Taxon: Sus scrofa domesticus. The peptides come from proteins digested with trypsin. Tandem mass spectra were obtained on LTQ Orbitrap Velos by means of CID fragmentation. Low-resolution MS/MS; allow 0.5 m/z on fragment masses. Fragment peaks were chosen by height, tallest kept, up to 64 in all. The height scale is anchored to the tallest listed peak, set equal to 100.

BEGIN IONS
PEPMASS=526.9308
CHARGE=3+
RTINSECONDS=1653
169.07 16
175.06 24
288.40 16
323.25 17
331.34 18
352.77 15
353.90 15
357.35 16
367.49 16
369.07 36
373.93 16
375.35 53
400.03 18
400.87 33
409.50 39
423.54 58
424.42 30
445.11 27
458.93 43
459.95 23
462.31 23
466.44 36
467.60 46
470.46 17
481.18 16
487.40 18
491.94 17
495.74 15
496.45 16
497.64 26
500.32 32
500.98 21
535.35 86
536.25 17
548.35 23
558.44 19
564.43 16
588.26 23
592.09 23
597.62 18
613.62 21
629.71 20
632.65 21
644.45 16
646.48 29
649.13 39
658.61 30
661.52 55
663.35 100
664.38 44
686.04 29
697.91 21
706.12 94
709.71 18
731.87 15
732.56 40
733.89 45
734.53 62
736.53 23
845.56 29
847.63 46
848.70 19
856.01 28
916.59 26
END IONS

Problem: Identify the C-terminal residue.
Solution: Residue: arginine (R).

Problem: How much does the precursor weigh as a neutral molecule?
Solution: 1577.771 Da, obtained as 3 × (m/z − 1.00728).

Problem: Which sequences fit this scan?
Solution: APNAGHLAIAQC[Carbamidomethyl]EAR
Confidence: 99%
Also possible: none

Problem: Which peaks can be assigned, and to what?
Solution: 663.35 = y5, 706.12 = y13 2+, 535.35 = y4, 734.53 = y6, 423.54 = b9 2+, 661.52 = b7, 375.35 = y3, 847.63 = y7, 664.38 = y5 isotope, 458.93 = b10 2+, 732.56 = b8, 649.13 = y12 2+, 409.50 = y11 3+, 658.61 = b13-H2O 2+, 845.56 = b9, 916.59 = b10, 175.06 = y1, 548.35 = b6, 613.62 = y11 2+, 848.70 = y7 isotope, 331.34 = b7 2+, 536.25 = y4 isotope, 357.35 = y3-H2O

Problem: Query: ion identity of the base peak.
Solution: Assignment for m/z 663.35: y5, i.e. the last 5 residues (QCEAR), charge 1+.